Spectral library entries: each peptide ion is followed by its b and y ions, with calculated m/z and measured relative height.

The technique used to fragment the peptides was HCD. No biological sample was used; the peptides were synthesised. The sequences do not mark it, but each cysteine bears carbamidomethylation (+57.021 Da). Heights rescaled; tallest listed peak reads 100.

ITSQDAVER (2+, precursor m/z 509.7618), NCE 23
175.119 : 5 y1
215.139 : 43 b2
304.162 : 5 y2
359.180 : 2 y6++
402.696 : 14 y7++
403.230 : 4 y3
430.230 : 6 b4
453.220 : 34 y8++
474.267 : 11 y4
545.257 : 4 b5
589.294 : 34 y5
715.362 : 1 b7
717.353 : 18 y6
804.385 : 100 y7
844.405 : 1 b8
905.432 : 39 y8

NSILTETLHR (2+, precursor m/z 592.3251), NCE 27
175.119 : 14 y1
202.082 : 28 b2
312.178 : 6 y2
315.166 : 60 b3
378.704 : 4 y6++
425.262 : 5 y3
428.250 : 9 b4
435.246 : 13 y7++
491.788 : 23 y8++
526.310 : 20 y4
529.298 : 3 b5
535.304 : 14 y9++
655.352 : 22 y5
756.400 : 81 y6
869.484 : 100 y7
872.472 : 8 b8
982.568 : 17 y8
1009.531 : 4 b9

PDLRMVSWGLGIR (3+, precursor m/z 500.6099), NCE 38
175.119 : 32 y1
213.087 : 9 b2
241.640 : 22 b4++
288.203 : 4 y2
307.160 : 14 b5++
345.224 : 43 y3
356.694 : 4 b6++
400.210 : 3 b7++
458.309 : 19 y4
482.272 : 17 b4
515.330 : 100 y5
587.829 : 4 y10++
613.313 : 13 b5
644.371 : 46 y11++
701.409 : 25 y6
701.885 : 37 y12++
712.381 : 10 b6
788.441 : 25 y7
799.413 : 17 b7
887.510 : 6 y8
1018.550 : 7 y9
1042.514 : 6 b9

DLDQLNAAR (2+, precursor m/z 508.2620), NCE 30
175.119 : 9 y1
229.118 : 43 b2
246.156 : 10 y2
317.193 : 15 y3
336.693 : 2 y6++
344.145 : 15 b3
394.206 : 3 y7++
431.236 : 58 y4
472.204 : 8 b4
544.320 : 63 y5
585.288 : 3 b5
672.379 : 42 y6
699.331 : 7 b6
770.368 : 16 b7
787.406 : 100 y7

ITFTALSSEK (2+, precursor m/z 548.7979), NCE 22
147.113 : 1 y1
215.139 : 77 b2
362.207 : 2 b3
363.187 : 4 y3
441.732 : 23 y8++
450.219 : 11 y4
463.255 : 6 b4
492.256 : 6 y9++
534.292 : 4 b5
563.304 : 15 y5
634.341 : 21 y6
647.376 : 2 b6
735.388 : 31 y7
882.457 : 100 y8
983.504 : 28 y9

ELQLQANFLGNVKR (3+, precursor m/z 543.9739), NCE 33
175.119 : 19 y1
243.134 : 8 b2
287.177 : 8 y5++
303.214 : 9 y2
343.719 : 9 y6++
371.193 : 12 b3
402.282 : 6 y3
417.253 : 16 y7++
474.275 : 16 y8++
484.277 : 2 b4
509.793 : 47 y9++
516.325 : 9 y4
573.347 : 100 y5
573.823 : 30 y10++
630.365 : 33 y11++
686.431 : 52 y6
694.394 : 8 y12++
797.415 : 1 b7
833.499 : 23 y7
947.542 : 22 y8
1018.579 : 30 y9
1146.638 : 8 y10

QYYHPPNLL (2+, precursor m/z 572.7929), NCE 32
132.102 : 58 y1
245.186 : 20 y2
456.282 : 14 y4
553.334 : 100 y5
592.251 : 11 b4
690.393 : 9 y6
900.400 : 20 b7
1013.484 : 18 b8